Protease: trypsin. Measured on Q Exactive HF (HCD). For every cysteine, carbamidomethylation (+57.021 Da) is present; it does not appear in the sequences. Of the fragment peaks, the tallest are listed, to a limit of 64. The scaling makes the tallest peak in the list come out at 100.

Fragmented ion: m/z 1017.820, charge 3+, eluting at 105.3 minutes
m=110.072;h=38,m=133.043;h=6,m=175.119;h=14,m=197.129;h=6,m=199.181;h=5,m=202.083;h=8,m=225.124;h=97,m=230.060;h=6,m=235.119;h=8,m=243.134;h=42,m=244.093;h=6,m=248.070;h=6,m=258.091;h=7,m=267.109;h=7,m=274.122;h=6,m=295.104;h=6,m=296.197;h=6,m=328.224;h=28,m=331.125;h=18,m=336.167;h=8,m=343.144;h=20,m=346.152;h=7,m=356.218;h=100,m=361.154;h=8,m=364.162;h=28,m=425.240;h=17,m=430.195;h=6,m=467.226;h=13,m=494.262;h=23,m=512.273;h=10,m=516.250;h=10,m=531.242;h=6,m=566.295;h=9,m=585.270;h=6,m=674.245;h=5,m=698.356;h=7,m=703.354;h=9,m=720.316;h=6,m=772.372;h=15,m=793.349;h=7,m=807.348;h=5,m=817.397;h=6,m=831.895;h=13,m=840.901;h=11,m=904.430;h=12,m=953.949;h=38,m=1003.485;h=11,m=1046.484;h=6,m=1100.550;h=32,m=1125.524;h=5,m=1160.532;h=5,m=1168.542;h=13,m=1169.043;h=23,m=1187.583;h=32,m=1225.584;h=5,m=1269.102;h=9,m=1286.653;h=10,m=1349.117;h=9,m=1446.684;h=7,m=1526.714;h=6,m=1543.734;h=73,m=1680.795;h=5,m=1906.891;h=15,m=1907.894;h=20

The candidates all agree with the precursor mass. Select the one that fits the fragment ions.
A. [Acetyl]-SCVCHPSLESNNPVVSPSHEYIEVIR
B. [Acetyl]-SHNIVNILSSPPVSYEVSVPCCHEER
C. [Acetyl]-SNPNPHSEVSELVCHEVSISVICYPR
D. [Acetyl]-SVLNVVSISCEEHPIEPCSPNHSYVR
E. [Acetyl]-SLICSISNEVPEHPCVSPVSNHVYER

Pick E, [Acetyl]-SLICSISNEVPEHPCVSPVSNHVYER. Compare the matched b and y ions: 1 for A, 2 for B, 2 for C, 1 for D and 21 for E.

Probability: 99%
Ions assigned: b3 = 356.22, b2-H2O = 225.12, y13 = 1543.73, b2 = 243.13, H immonium = 110.07, y16^2+ = 953.95, y9 = 1100.55, y10 = 1187.58, internal PEH = 364.16, a3 = 328.22, y20^2+ iso1 = 1169.04, y16 iso1 = 1907.89, internal ICS-H2O = 343.14, internal SNE = 331.13, y16 = 1906.89, y13^2+ = 772.37, y1 = 175.12, y14-H2O^2+ = 831.90, y3 = 467.23, y20^2+ = 1168.54, y7 = 904.43, y14^2+ = 840.90, b4 = 516.25, y11 = 1286.65, y5 = 703.35, y4 = 566.30, internal SN = 202.08, internal ICS = 361.15, internal HP = 235.12, b6-H2O = 698.36, internal PEH-H2O = 346.15, y12 = 1446.68, internal EH = 267.11, internal PC = 258.09, b9 = 1046.48, internal CS = 248.07, internal IC = 274.12, b5-H2O = 585.27, internal CS-H2O = 230.06, y13-NH3 = 1526.71, internal VP = 197.13, internal SNEV = 430.20, internal NE = 244.09, C(cam) immonium = 133.04, internal PEHPCV = 720.32, y6 = 817.40, b11-NH3 = 1225.58, y14 = 1680.80